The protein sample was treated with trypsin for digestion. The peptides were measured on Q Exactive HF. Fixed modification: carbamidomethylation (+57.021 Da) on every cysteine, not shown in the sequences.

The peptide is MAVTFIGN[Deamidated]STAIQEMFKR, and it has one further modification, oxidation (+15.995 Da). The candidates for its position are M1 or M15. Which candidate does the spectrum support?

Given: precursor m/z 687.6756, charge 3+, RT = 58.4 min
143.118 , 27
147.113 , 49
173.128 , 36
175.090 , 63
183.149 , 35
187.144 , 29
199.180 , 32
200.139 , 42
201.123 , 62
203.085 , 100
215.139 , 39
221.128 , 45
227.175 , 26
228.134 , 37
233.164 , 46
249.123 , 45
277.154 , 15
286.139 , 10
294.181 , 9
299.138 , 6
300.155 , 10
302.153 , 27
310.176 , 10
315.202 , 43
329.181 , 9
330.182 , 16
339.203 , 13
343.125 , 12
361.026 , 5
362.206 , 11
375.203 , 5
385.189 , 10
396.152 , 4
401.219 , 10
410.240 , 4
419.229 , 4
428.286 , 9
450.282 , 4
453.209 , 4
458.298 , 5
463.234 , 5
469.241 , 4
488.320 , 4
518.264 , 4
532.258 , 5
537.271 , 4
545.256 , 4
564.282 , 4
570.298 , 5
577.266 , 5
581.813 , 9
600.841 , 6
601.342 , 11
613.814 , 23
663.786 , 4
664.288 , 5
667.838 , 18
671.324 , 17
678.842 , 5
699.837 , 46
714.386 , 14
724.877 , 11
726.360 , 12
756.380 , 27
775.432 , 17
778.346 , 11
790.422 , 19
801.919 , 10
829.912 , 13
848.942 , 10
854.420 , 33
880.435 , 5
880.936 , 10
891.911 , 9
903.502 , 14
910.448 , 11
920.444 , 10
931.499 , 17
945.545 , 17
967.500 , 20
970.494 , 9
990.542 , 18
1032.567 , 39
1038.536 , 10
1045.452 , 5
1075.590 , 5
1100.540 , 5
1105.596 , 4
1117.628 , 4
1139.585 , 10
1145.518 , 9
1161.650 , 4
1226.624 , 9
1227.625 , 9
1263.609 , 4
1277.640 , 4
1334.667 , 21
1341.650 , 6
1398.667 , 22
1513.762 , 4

Supporting ion data: b2 at 203.085, y12 2+ at 699.837 and y6 at 854.420. Fit: M15, not M1. M15 is the site: MAVTFIGN[Deamidated]STAIQEM[Oxidation]FKR.

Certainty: 99%
Interpreted peaks:
203.09 b2
175.09 a2
699.84 y12 2+
854.42 y6
756.38 y13 2+
302.15 b3
613.81 y10 2+
1398.67 y12
1334.67 y12-CH4SO
967.50 y7
790.42 y6-CH4SO
667.84 y12-CH4SO 2+
671.32 y11 2+
903.50 y7-CH4SO
829.91 y14 2+
726.36 y5
362.21 int(TFI)
1038.54 y8
880.94 y15 2+ isotope
1139.59 y9
286.14 int(IGN[Deamidated])
385.19 b4-H2O
581.81 y10-CH4SO 2+
1227.63 y10 isotope
1226.62 y10
1341.65 y11
1075.59 y9-CH4SO
880.44 y15 2+
570.30 y9 2+
532.26 b5-H2O
450.28 y3
1277.64 y11-CH4SO
419.23 int(AVTF)